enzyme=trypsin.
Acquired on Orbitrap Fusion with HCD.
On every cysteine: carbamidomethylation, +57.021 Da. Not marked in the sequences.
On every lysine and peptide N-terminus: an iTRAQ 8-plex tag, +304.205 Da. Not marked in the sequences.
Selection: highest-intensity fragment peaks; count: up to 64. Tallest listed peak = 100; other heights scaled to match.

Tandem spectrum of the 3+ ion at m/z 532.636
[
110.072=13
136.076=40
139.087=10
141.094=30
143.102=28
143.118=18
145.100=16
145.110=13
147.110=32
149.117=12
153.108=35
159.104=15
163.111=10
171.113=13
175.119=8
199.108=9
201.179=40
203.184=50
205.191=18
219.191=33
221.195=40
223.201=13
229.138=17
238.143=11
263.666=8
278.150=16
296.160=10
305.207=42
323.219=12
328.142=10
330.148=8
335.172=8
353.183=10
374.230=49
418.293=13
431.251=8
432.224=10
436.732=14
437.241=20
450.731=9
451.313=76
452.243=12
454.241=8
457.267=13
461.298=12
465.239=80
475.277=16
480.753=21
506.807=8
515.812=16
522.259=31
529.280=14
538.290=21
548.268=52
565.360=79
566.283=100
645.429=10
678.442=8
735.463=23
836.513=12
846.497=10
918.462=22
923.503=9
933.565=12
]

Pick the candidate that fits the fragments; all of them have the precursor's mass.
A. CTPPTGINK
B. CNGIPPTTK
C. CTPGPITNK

A fits best. Totals of matched b and y ions: 10 for A, 2 for B and 6 for C.

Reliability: 0.99
Peak labels:
internal TPP-H2O 278.150
internal TPP 296.160
internal PPTG 353.183
a1 437.241
y1 451.313
b1 465.239
y7-H2O++ 506.807
y7++ 515.812
a2 538.290
y2 565.360
b2 566.283
y3 678.442
y4 735.463
y5 836.513
b6 918.462
y6 933.565